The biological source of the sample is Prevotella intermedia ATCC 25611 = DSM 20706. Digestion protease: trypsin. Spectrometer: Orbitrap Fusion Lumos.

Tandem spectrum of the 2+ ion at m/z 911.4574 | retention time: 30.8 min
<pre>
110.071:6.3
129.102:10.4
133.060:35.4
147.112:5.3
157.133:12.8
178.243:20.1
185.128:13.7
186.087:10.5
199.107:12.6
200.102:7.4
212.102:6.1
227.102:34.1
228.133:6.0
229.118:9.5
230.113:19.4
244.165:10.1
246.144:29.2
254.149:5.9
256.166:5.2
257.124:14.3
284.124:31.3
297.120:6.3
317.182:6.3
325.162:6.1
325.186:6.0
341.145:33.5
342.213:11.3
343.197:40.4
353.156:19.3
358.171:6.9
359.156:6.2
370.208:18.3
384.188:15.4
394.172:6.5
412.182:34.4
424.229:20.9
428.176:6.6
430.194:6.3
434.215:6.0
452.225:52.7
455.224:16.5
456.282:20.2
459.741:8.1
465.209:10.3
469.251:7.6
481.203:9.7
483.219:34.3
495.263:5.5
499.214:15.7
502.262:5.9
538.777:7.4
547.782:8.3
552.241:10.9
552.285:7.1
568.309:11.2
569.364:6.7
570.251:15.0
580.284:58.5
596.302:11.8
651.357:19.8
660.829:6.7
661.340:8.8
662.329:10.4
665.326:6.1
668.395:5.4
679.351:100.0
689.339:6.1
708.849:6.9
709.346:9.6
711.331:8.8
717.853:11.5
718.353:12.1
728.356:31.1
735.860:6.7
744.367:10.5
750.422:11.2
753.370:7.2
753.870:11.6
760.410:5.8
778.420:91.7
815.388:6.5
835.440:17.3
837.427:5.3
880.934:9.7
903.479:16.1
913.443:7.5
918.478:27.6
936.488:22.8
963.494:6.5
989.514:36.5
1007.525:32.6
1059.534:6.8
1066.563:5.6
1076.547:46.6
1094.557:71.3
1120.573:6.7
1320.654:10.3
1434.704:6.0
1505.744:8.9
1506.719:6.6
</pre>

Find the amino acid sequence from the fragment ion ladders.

The precursor m/z of 911.4574 at charge 2+ translates to a neutral mass of 1820.900 Da.

y series read C-terminus first; origin at water plus a proton (19.018):
y1 133.060: +114.042 = N
y2 246.144: +113.084 = L/I
y3 317.182: +71.038 = A
y(n) 502.262: +185.080 = a gap that fits A + N, or G + Q (order open)
y(n) 728.356: +226.094 = a gap that fits E + P (order open)
y(n) 815.388: +87.032 = S
Difference between MH+ and the last y ion: 1006.52 = an unassigned stretch

b ions, from the N-terminus, starting at a proton (1.007):
b(n) 353.156: +352.149 = an unassigned stretch
b(n) 452.225: +99.069 = V
b(n) 580.284: +128.059 = Q
b(n) 679.351: +99.067 = V
b(n) 778.420: +99.069 = V
b(n) 835.440: +57.020 = G
b(n) 936.488: +101.048 = T
b(n) 1007.525: +71.037 = A
b(n) 1094.557: +87.032 = S
b(n) 1320.654: +226.097 = a gap that fits E + P (order open)
b(n) 1434.704: +114.050 = a gap consistent with N, or G + G
b(n) 1505.744: +71.040 = A
Final b -> MH+ less water: 298.15 = an unassigned stretch

The steps fix <gap 352.149>VQVVGTAS<gap 226.097><gap 114.050>AALN, where a mass stands for residues that they leave open. Mass does not tell L from I, so L stands for either.

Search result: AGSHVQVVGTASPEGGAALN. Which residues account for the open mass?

352.149 = AGSH (calculated 352.150)
226.097 = PE (calculated 226.095)
114.050 = GG (calculated 114.043)
Total: 1820.902 Da calculated, 1820.900 Da from the precursor.

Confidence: 99%
Assignments: imm. H = 110.071, y1 = 133.060, internal AL-CO = 157.133, internal AL = 185.128, internal GGA = 186.087, internal PE-CO = 199.107, internal GAA = 200.102, internal GTA-H2O = 212.102, internal PE = 227.102, y2-H2O = 228.133, y2-NH3 = 229.118, internal GTA = 230.113, y2 = 246.144, internal VVG = 256.166, internal GGAA = 257.124, internal PEG = 284.124, y3 = 317.182, a4 = 325.162, internal PEGG = 341.145, b4 = 353.156, y4-H2O = 370.208, internal PEGGA = 412.182, a5 = 424.229, b5-H2O = 434.215, b5 = 452.225, b10-H2O++ = 459.741, internal PEGGAA = 483.219, b11-H2O++ = 495.263, y6 = 502.262, b12-H2O++ = 538.777, b12++ = 547.782, a6 = 552.285, b6 = 580.284, a7 = 651.357, b14++ = 660.829, b7-H2O = 661.340, b7-NH3 = 662.329, b7 = 679.351, b15++ = 689.339, b16-H2O++ = 708.849, b16-H2O++ M+1 = 709.346, y8-NH3 = 711.331, b16++ = 717.853, b16++ M+1 = 718.353, y8 = 728.356, b17-H2O++ = 744.367, a8 = 750.422, b17++ = 753.370, b17++ M+1 = 753.870, b8-H2O = 760.410, b8 = 778.420, y9 = 815.388, b9 = 835.440, b10-H2O = 918.478, b10 = 936.488, b11-H2O = 989.514, b11 = 1007.525, a12 = 1066.563, b12-H2O = 1076.547, b12 = 1094.557, b14 = 1320.654, b16 = 1434.704, b17 = 1505.744